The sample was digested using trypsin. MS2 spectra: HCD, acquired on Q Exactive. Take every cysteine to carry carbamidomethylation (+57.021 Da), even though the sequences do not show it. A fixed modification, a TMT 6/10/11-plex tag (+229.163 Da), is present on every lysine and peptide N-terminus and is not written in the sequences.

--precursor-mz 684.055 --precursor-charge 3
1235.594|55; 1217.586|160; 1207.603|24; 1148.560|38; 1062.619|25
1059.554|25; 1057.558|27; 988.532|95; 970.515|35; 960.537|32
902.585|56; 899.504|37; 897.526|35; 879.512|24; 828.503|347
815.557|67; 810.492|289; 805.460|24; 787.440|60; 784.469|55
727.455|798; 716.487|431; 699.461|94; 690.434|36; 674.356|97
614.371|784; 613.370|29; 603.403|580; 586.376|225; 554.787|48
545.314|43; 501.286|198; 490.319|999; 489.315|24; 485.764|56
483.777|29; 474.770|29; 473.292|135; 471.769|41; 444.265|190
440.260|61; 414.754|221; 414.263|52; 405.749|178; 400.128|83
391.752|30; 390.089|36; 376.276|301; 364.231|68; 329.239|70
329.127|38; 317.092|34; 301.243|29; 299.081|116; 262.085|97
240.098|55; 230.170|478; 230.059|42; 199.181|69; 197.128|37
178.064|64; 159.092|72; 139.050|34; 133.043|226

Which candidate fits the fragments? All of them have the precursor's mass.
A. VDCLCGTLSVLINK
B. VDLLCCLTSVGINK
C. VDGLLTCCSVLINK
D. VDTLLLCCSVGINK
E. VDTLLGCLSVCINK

The answer is VDGLLTCCSVLINK, option C.

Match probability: 99%
Fragment annotation: 133.043: imm C(cam), 230.170: intact tag, 262.085: int TC, 301.243: a1, 329.239: b1, 376.276: y1, 444.265: b2, 473.292: a3, 490.319: y2, 501.286: b3, 586.376: y3-NH3, 603.403: y3, 614.371: b4, 699.461: y4-NH3, 716.487: y4, 727.455: b5, 810.492: b6-H2O, 815.557: y5, 828.503: b6, 902.585: y6, 960.537: a7, 970.515: b7-H2O, 988.532: b7, 1062.619: y7, 1148.560: b8, 1207.603: a9, 1217.586: b9-H2O, 1235.594: b9